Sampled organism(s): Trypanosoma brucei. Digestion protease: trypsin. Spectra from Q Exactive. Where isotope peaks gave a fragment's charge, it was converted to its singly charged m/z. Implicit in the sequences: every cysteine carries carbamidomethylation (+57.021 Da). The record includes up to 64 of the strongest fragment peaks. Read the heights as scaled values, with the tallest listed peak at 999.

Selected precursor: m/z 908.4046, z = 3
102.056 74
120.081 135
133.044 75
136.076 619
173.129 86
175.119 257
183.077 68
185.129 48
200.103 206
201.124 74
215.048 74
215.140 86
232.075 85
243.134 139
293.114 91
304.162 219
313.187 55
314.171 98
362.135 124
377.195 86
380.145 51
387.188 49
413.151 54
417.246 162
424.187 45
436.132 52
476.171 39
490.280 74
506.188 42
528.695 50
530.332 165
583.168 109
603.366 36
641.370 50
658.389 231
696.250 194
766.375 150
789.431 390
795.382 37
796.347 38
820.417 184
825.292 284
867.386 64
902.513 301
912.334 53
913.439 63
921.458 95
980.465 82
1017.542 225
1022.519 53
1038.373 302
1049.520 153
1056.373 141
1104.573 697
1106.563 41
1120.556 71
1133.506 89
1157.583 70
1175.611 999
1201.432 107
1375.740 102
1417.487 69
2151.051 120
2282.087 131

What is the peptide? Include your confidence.
  CM(ox)QM(ox)LESGSYESIASDLMQLIER, probability 99%

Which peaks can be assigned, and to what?
175.119 is y1; 304.162 is y2; 417.246 is y3; 530.332 is y4; 658.389 is y5; 789.431 is y6; 902.513 is y7; 1017.542 is y8; 1104.573 is y9; 1175.611 is y10; 1375.740 is y12; 436.132 is b3; 583.168 is b4; 696.250 is b5; 825.292 is b6; 912.334 is b7; 1056.373 is b9; 1038.373 is b9-H2O; 1201.432 is b10-H2O; 133.044 is a1; 173.129 is SI-CO internal; 185.129 is IA internal; 201.124 is SI internal; 215.140 is LE-CO internal; 243.134 is LE internal; 293.114 is YE internal; 362.135 is SYE-H2O internal; 380.145 is SYE internal; 387.188 is LESG internal; 102.056 is imm E; 136.076 is imm Y

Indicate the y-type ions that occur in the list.
y1, y2, y3, y4, y5, y6, y7, y8, y9, y10 and y12.

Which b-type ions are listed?
b3, b4, b5, b6, b7 and b9.

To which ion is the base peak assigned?
The peak at m/z 1175.611 is y10: the last 10 residues (ASDLMQLIER), charge 1+.